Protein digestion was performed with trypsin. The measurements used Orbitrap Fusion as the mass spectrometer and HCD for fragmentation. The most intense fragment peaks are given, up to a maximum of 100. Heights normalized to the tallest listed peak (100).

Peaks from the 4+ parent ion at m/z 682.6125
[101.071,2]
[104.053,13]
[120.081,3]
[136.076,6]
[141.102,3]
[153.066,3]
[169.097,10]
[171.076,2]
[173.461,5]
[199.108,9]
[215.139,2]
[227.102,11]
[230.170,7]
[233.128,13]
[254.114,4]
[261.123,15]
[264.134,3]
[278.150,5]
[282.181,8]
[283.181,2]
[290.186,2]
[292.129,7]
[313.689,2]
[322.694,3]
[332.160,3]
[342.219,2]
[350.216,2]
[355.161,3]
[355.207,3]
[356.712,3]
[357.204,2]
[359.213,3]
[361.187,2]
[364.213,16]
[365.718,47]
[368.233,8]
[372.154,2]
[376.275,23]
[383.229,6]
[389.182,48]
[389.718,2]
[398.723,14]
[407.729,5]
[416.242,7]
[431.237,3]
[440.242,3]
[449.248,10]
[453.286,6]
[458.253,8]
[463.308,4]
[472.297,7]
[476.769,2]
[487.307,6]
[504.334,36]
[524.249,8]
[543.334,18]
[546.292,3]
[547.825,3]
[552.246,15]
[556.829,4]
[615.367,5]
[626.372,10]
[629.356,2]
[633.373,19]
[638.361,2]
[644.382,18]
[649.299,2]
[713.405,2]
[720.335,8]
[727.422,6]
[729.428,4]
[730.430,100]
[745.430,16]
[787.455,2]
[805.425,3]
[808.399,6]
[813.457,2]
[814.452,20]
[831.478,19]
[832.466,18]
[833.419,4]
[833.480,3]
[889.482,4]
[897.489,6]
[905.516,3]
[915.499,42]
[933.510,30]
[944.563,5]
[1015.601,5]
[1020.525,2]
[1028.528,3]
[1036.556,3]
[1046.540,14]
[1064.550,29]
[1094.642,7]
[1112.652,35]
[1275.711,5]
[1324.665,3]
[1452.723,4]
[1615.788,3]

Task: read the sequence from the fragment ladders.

A precursor at m/z 682.6125 with charge 4+ means a neutral mass of 2726.421 Da.

From a start of water plus a proton (19.018), the y ions read from the C-terminal end:
y1 376.275: +357.257 = K(+229.16)
y2 504.334: +128.059 = Q
y3 633.373: +129.039 = E
y4 730.430: +97.057 = P
y5 831.478: +101.048 = T
y6 944.563: +113.085 = L/I
y7 1015.601: +71.038 = A
y8 1112.652: +97.051 = P
y9 1275.711: +163.059 = Y
MH+ exceeds the last y ion by 1451.72, corresponding to unidentified residues

Series: b; read from: N-terminus; start: a proton (1.007):
b1 359.213: +358.206 = E with the terminal +229.16
b2 472.297: +113.084 = L/I
b3 543.334: +71.037 = A
b4 644.382: +101.048 = T
b5 745.430: +101.048 = T
b6 832.466: +87.036 = S
b7 933.510: +101.044 = T
b8 1064.550: +131.040 = M
b10 1324.665: +260.115 = perhaps L/I + M(+15.99), or P + Y (order unknown)
b11 1452.723: +128.058 = Q
b12 1615.788: +163.065 = Y

These steps get as far as [+229.1629]-ELATTSTM<gap 260.115>QYPALTPEQK[+229.1629], leaving the gaps open. L is written for L/I.

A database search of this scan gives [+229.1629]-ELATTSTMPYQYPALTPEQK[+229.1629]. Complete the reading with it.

260.115: PY, 260.116 by calculation
Total: 2726.424 Da calculated, 2726.421 Da from the precursor.

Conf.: 99%
Labelled peaks: imm Q (101.071); imm M (104.053); imm Y (136.076); internal PA-CO (141.102); internal PA (169.097); internal TP (199.108); internal LT (215.139); internal PE (227.102); whole tag (230.170); internal PY-CO (233.128); internal PY (261.123); internal YQ-CO (264.134); internal PAL (282.181); internal YQ (292.129); internal YPA (332.160); internal PEQ (355.161); y4-H2O++ (356.712); y4-NH3++ (357.204); b1 (359.213); y4++ (365.718); y1 (376.275); internal PALT (383.229); internal PYQ (389.182); y5-NH3++ (407.729); y5++ (416.242); b2 (472.297); y2-NH3 (487.307); y2 (504.334); b3 (543.334); y8-H2O++ (547.825); internal PYQY (552.246); y8++ (556.829); y3-H2O (615.367); b4-H2O (626.372); y9-H2O++ (629.356); y3 (633.373); y9++ (638.361); b4 (644.382); internal PYQYP (649.299); y4-NH3 (713.405); internal PYQYPA (720.335); b5-H2O (727.422); y4 (730.430); b5 (745.430); b6-H2O (814.452); y5 (831.478); b6 (832.466); a7 (905.516); b7-H2O (915.499); b7 (933.510); y6 (944.563); y7 (1015.601); a8 (1036.556); b8-H2O (1046.540); b8 (1064.550); y8-H2O (1094.642); y8 (1112.652); y9 (1275.711); b10 (1324.665); b11 (1452.723); b12 (1615.788)